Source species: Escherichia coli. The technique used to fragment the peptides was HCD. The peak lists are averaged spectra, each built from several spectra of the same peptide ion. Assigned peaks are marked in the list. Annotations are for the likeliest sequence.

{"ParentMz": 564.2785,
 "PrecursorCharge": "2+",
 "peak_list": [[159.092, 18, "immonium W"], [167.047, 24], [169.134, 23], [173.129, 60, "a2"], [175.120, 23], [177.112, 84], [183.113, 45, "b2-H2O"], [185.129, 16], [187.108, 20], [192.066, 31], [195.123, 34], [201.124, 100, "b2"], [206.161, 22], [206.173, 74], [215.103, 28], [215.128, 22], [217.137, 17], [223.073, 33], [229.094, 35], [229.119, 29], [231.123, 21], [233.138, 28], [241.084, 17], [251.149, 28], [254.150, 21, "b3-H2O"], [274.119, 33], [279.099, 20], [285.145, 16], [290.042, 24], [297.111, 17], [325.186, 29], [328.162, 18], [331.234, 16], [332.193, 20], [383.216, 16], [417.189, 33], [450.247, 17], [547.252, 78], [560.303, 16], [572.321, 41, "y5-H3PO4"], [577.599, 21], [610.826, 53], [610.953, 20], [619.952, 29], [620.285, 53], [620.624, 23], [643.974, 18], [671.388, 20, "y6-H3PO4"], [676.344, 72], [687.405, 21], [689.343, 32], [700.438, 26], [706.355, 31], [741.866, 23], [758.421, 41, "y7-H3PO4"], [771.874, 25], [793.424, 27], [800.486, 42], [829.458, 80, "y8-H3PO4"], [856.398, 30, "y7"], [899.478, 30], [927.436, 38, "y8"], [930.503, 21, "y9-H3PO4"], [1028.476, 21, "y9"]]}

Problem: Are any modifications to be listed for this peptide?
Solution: Yes, specifically phosphorylation on S7.

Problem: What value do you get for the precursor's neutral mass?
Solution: 1126.542 Da = 2 × (m/z − 1.00728).

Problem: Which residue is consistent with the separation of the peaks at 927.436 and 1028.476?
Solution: Here the gap is 101.040, a match for threonine (T) with its residue mass of 101.048.

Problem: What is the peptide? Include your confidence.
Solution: VTASVGS[Phospho]WIK - 0.98